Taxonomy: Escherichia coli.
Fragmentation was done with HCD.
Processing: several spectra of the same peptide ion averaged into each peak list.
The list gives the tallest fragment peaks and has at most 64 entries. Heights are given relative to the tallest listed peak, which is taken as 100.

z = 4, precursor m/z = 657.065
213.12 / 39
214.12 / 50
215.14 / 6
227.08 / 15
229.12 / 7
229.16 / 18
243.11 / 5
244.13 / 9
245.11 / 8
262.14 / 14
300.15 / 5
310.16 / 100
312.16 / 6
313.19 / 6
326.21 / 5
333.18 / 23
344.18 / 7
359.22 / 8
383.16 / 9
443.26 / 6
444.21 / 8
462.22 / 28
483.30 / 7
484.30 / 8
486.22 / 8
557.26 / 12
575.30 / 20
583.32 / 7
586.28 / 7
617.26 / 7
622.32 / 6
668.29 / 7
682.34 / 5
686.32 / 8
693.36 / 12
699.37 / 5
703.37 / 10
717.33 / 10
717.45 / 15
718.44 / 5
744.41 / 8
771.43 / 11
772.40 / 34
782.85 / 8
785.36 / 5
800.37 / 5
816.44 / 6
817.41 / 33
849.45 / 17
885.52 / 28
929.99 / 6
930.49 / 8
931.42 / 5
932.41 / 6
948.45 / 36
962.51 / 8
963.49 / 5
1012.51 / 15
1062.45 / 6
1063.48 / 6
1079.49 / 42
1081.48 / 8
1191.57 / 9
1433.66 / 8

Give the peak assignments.
214.12 b2
244.13 y2-H2O
245.11 y2-NH3
262.14 y2
300.15 VEA internal
313.19 b3
333.18 y3
444.21 y4-H2O
462.22 y4
575.30 y5
586.28 b6
682.34 b7-NH3
699.37 b7
703.37 y6
817.41 y7
931.42 y8-NH3
932.41 y8-NH3 isotope
948.45 y8
1062.45 y9-NH3
1079.49 y9

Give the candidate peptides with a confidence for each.
VNVGDTLC[Carbamidomethyl]IVEAM[Oxidation]KMMNQIEADK (98%)

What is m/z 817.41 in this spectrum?
At m/z 817.41 the ion is y7, which denotes the last 7 residues (NQIEADK), charge 1+.

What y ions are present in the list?
y2, y3, y4, y5, y6, y7, y8 and y9.

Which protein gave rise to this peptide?
Biotin carboxyl carrier protein of acetyl-CoA carboxylase (accB, P0ABD8), residues 109 to 131.

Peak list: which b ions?
b2, b3, b6 and b7.